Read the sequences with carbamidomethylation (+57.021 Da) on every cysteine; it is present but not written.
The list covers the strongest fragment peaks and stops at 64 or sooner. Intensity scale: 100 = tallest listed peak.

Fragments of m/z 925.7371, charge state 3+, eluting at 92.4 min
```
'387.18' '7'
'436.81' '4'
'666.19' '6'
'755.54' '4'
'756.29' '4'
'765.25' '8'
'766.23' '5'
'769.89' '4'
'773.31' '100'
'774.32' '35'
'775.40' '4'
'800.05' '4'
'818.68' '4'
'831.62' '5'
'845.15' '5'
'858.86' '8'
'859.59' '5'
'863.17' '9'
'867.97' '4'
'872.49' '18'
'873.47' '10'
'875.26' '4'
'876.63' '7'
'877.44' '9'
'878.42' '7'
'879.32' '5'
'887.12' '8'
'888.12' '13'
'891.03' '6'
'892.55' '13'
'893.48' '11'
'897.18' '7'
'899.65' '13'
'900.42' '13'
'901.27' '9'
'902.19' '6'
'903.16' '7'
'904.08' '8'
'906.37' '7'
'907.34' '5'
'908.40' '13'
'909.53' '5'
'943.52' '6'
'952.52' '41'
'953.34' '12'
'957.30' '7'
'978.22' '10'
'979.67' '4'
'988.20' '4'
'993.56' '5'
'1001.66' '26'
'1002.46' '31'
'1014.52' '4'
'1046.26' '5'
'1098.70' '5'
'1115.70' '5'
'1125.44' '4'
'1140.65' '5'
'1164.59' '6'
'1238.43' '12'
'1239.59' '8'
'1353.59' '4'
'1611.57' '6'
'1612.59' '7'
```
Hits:
1. GLPS(+79.97)NNSLDFLDEEYEVPDLDGTR, probability 65%
2. GLPSNNS(+79.97)LDFLDEEYEVPDLDGTR, probability 25%
Neutral mass: 2774.189 Da
Peak labels (best match):
```
'387.18' '7' <y7++>
'436.81' '4' <y8++>
'666.19' '6' <n/a>
'755.54' '4' <n/a>
'756.29' '4' <y7-NH3>
'765.25' '8' <b8-H3PO4>
'766.23' '5' <n/a>
'769.89' '4' <n/a>
'773.31' '100' <y7>
'774.32' '35' <y7 isotope>
'775.40' '4' <n/a>
'800.05' '4' <n/a>
'818.68' '4' <n/a>
'831.62' '5' <n/a>
'845.15' '5' <n/a>
'858.86' '8' <n/a>
'859.59' '5' <n/a>
'863.17' '9' <b8>
'867.97' '4' <n/a>
'872.49' '18' <y8>
'873.47' '10' <y8 isotope>
'875.26' '4' <n/a>
'876.63' '7' <n/a>
'877.44' '9' <n/a>
'878.42' '7' <n/a>
'879.32' '5' <n/a>
'887.12' '8' <n/a>
'888.12' '13' <b15++>
'891.03' '6' <n/a>
'892.55' '13' <n/a>
'893.48' '11' <n/a>
'897.18' '7' <n/a>
'899.65' '13' <y15++>
'900.42' '13' <n/a>
'901.27' '9' <n/a>
'902.19' '6' <n/a>
'903.16' '7' <n/a>
'904.08' '8' <n/a>
'906.37' '7' <n/a>
'907.34' '5' <n/a>
'908.40' '13' <n/a>
'909.53' '5' <n/a>
'943.52' '6' <n/a>
'952.52' '41' <b16++>
'953.34' '12' <n/a>
'957.30' '7' <n/a>
'978.22' '10' <b9>
'979.67' '4' <n/a>
'988.20' '4' <n/a>
'993.56' '5' <n/a>
'1001.66' '26' <n/a>
'1002.46' '31' <n/a>
'1014.52' '4' <n/a>
'1046.26' '5' <n/a>
'1098.70' '5' <n/a>
'1115.70' '5' <b20-H3PO4++>
'1125.44' '4' <b10>
'1140.65' '5' <b11-H3PO4>
'1164.59' '6' <n/a>
'1238.43' '12' <b11>
'1239.59' '8' <b11 isotope>
'1353.59' '4' <b12>
'1611.57' '6' <b14>
'1612.59' '7' <b14 isotope>
```

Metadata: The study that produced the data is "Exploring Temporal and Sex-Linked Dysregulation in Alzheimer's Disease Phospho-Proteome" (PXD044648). The sample is from Mus musculus. Conditions of this sample: material: hippocampus; time: 9 months of age; extract: TiO2-enriched phosphopeptides. Protease: trypsin. Fragmentation by CID; spectra measured on LTQ Orbitrap Elite. Fragment masses are of low resolution, good to about 0.5 m/z.